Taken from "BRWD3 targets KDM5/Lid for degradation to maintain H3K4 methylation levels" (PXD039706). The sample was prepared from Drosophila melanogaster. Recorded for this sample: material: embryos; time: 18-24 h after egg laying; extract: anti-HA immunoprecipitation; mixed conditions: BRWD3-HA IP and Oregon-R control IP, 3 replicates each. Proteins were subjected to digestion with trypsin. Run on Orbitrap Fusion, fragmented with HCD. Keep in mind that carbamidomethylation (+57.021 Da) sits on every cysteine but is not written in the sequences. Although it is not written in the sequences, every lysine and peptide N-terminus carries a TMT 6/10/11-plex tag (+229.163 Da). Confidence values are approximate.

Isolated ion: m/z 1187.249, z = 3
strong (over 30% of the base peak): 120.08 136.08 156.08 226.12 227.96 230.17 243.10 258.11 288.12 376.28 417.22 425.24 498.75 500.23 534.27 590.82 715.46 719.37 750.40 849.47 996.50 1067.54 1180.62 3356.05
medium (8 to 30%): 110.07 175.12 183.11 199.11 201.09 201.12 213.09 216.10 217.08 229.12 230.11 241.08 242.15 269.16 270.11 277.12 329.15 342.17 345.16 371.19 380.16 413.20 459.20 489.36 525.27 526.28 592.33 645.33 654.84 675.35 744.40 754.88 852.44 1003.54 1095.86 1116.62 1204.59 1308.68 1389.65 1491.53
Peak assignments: 156.08 y1, 269.16 y2, 500.23 y4, 1389.65 y12, 592.33 b3, 750.40 b5, 849.47 b6, 996.50 b7, 1067.54 b8, 1180.62 b9, 1308.68 b10, 1003.54 b8-CH4SO, 1116.62 b9-CH4SO, 270.11 internal EAS-H2O, 288.12 internal EAS, 329.15 internal QEA, 345.16 internal LCA, 371.19 internal LQE, 459.20 internal NLCA, 110.07 Imm-H, 120.08 Imm-F, 136.08 Imm-Y, 230.17 whole tag
Match: FQSSAVM[Oxidation]ALQEASEAYLVGLFEDTNLCAIH, probability 90%
Modified residues: oxidation on M7 | Explained intensity: 44% | Bonds covered: 11 of 29 | Species: Drosophila melanogaster | Neutral mass: 3558.725 Da | Termini: one end was not made by the enzyme | Order taken from the database: F1-S3, S4-A5, E11-V18, G19-L26, C27-A28